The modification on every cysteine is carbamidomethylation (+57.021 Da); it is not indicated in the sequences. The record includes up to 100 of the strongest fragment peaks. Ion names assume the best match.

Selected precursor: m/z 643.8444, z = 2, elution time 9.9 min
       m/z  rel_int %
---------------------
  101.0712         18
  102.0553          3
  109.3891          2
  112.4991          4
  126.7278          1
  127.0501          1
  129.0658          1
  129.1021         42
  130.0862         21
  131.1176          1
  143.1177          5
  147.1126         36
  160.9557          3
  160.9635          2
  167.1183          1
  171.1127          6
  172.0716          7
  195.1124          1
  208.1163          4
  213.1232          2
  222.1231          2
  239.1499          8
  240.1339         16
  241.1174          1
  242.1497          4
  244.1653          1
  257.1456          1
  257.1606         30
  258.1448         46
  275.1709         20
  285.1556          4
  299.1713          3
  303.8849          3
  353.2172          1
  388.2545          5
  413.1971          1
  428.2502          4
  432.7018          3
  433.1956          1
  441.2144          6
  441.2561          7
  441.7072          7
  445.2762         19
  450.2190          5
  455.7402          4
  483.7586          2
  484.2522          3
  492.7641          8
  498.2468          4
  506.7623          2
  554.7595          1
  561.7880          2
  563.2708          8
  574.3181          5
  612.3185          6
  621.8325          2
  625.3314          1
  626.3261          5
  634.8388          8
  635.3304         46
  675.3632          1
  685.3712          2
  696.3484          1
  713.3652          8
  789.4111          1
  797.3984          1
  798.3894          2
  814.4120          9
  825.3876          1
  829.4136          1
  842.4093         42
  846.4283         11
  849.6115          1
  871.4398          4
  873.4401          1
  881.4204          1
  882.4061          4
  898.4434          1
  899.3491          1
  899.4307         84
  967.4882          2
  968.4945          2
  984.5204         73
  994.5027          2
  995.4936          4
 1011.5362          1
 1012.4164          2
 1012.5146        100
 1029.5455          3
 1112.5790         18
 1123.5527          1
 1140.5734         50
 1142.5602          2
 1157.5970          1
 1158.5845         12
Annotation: y1 +K at 147.1126 | y2 +Q at 275.1709 | y3 +L at 388.2545 | y4 +G at 445.2762 | y5 +E at 574.3181 | y6 +T at 675.3632 | y7 +N at 789.4111 | y8 +G at 846.4283 | b2 +GN at 172.0716 | b3 +L at 285.1556 | b4 +R at 441.2561 | b6 +GN at 612.3185 | b7 +T at 713.3652 | b8 +E at 842.4093 | b9 +G at 899.4307 | b9^2 at 450.2190 | b10 +L at 1012.5146 | b10^2 at 506.7623 | b11 +Q at 1140.5734 | y1-18 at 129.1021 | y1-17 at 130.0862 | y2-17 at 258.1448 | y4-17 at 428.2502 | y9-18 at 984.5204 | y9-18^2 at 492.7641 | b8-17 at 825.3876 | b8-17^2 at 413.1971 | b9-18 at 881.4204 | b9-17 at 882.4061 | b9-18^2 at 441.2144 | b9-17^2 at 441.7072 | b10-18 at 994.5027 | b10-17 at 995.4936 | b10-17^2 at 498.2468 | b11-17 at 1123.5527 | b11-18^2 at 561.7880 | a3 at 257.1606 | a7 at 685.3712 | a8 at 814.4120 | a9 at 871.4398 | a11 at 1112.5790 | precursor-18^2 at 634.8388 | precursor-17^2 at 635.3304 | internal GL-28 at 143.1177 | internal GL at 171.1127 | internal LQ at 242.1497 | internal GLQ at 299.1713 | imm. Q at 101.0712 | imm. E at 102.0553
Possible sequences:
- GNLRGNTEGLQK (0.99)
Calculated mass: 1285.6739 Da; Share of listed intensity explained: 87%; Cleavages seen: 10 of 11; Source protein: Apolipoprotein A-IV (APOA4, P06727); Residues: 276-287; Organism: Homo sapiens; Residues whose order the peaks leave open: G1-N2

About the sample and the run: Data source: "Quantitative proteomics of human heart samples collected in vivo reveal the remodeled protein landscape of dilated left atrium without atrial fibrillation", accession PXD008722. Species of origin: Homo sapiens. Sample conditions: material: right atrium biopsy; clinical group: mitral valve regurgitation; fraction: 5. Protease: trypsin. Fragmentation was carried out by HCD, with Q Exactive as the instrument.